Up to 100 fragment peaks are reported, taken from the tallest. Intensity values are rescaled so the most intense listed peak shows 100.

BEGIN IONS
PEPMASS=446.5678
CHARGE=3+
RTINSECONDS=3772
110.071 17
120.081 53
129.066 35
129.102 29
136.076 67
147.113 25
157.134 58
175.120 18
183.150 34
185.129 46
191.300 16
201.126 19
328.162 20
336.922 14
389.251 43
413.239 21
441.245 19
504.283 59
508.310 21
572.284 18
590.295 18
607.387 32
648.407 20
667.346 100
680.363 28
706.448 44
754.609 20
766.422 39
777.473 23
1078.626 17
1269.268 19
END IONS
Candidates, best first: {"GAAGALMVYDITR": "confident, 99%"}
Molecular formula: C58H96N16O18S | Calculated mass: 1336.6809 Da | Cleavages seen: 8 of 12 | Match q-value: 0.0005 | From protein: Ras-related protein Rab-14 (Rab14, Q91V41) | Residues: 83-95
Peak annotations: 175.120: y1, 389.251: y3, 504.283: y4, 667.346: y5, 766.422: y6, 129.066: b2, 328.162: b5, 441.245: b6, 572.284: b7, 157.134: AL-28 internal, 185.129: AL internal, 136.076: imm. Y

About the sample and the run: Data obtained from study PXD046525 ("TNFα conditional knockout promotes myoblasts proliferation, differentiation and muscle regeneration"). Organism(s): Mus musculus. The sample: material: primary myoblasts; genotype: floxed control (Tnf flox); time: 2 days differentiation; extract: cytoplasmic protein fraction. Digestion of the proteins employed trypsin. MS instrument: Orbitrap Exploris 480 | fragmentation: HCD.